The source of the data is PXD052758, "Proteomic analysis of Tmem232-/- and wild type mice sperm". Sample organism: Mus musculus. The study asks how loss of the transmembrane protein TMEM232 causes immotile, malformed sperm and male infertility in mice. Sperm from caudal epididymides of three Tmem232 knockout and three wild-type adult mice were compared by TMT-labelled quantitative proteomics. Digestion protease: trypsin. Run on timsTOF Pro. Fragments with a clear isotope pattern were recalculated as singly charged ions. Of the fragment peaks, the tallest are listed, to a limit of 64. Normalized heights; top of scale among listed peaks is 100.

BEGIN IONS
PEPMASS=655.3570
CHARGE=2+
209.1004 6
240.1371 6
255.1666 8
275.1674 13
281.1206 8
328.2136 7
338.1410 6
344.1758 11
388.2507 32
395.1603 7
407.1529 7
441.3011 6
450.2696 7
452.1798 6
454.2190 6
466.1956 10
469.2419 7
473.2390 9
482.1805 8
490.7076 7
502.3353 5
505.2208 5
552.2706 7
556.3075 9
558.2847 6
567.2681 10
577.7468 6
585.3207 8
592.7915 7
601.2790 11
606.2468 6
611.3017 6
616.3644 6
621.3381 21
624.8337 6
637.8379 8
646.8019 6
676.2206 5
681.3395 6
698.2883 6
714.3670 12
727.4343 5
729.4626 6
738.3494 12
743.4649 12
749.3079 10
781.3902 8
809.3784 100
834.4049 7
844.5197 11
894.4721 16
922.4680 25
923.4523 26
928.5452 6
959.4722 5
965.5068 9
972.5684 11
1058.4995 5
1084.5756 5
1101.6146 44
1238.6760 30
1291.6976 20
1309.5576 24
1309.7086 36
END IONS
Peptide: AHEQTLEIIQK 99%
Modifications: none | Elemental formula: C57H96N16O19 | Monoisotopic mass: 1308.7038 Da | Precursor error: -3.3 ppm | Explained intensity: 44% | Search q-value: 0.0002 | Protein: Spermatogenesis associated 31 subfamily D, member 1D (Spata31d1d, E9Q5W2) | Residues: 650-660 | Species: Mus musculus
What each peak is: y2 +QK 275.1674, y3 +I 388.2507, y6 +LEI 743.4649, y7 +T 844.5197, y8 +Q 972.5684, y9 +E 1101.6146, y10 +H 1238.6760, b2 +AH 209.1004, b3 +E 338.1410, b4 +Q 466.1956, b7 +TLE 809.3784, b8 +I 922.4680, y9-17 1084.5756, p 1309.7086